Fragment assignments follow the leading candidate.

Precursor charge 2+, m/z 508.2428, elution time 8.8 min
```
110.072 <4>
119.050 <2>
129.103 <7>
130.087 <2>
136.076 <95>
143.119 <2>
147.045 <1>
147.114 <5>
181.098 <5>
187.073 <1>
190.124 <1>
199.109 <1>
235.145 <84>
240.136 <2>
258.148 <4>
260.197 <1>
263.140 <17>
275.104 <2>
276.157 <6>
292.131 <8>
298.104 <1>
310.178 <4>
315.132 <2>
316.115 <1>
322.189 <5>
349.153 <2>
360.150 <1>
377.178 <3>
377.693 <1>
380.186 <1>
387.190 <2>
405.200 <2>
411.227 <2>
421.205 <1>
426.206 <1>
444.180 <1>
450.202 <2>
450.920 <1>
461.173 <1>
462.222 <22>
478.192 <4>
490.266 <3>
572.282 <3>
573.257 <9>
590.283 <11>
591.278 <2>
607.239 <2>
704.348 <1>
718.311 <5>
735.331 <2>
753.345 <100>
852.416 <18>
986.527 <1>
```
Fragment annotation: 147.114 [y1 +K] | 276.157 [y2 +E] | 405.200 [y3 +E] | 462.222 [y4 +G] | 590.283 [y5 +Q] | 753.345 [y6 +Y] | 377.178 [y6++] | 852.416 [y7 +V] | 263.140 [b2 +YV] | 426.206 [b3 +Y] | 129.103 [y1-H2O] | 130.087 [y1-NH3] | 258.148 [y2-H2O] | 387.190 [y3-H2O] | 573.257 [y5-NH3] | 735.331 [y6-H2O] | 235.145 [a2] | 187.073 [internal GE] | 292.131 [internal YQ] | 298.104 [internal GEE-H2O] | 315.132 [internal QGE] | 316.115 [internal GEE] | 349.153 [internal YQG] | 136.076 [imm. Y]
Top candidate: YVYQGEEK
Estimated probability: 99%
Matched intensity: 86%
Bond coverage: 7 of 7
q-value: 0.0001
Protein match: Uncharacterized protein (DEACI_1835, A0A8S0WFM4)
Position in protein: 28-35
Taxon: Acididesulfobacillus acetoxydans
Residues the ladder does not order: none

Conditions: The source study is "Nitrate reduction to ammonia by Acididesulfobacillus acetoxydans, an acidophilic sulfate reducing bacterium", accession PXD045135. Species of origin: Acididesulfobacillus acetoxydans. Recorded for this sample: strain: DSM 29876; material: cells; medium: anoxic basal medium with glycerol and yeast extract; time: mid-exponential phase; treatment: nitrate as electron acceptor (20 mM nitrate). The peptides come from proteins digested with trypsin. Tandem mass spectra were obtained on Orbitrap Exploris 480 by means of HCD fragmentation.